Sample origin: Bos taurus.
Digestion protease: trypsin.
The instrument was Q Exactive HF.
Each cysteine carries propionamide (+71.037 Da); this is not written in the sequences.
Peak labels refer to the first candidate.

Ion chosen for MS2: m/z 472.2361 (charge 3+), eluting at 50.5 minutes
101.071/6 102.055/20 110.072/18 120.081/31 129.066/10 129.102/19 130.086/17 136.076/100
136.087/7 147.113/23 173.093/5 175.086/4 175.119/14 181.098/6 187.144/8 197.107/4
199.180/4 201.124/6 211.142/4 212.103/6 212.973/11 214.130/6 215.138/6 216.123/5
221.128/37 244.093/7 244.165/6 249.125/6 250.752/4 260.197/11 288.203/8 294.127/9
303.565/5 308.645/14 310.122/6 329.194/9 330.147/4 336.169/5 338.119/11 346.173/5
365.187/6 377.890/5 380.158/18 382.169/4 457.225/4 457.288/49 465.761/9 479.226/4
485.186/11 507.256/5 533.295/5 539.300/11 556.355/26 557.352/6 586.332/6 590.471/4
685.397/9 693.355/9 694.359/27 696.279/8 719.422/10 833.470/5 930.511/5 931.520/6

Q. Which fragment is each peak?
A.
immonium F: 120.081
y1-18: 129.102
y1-17: 130.086
immonium Y: 136.076
y1: 147.113
internal PN: 212.103
internal GR: 214.130
y2: 244.165
a2: 310.122
b2: 338.119
y4: 457.288
y8(2+): 465.761
b3: 485.186
y9(2+): 539.300
y5: 556.355
b5: 696.279
y6: 719.422
y7: 833.470
y8: 930.511
y8 M+1: 931.520

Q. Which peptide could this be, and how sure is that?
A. YCFPNYVGRPK (confident)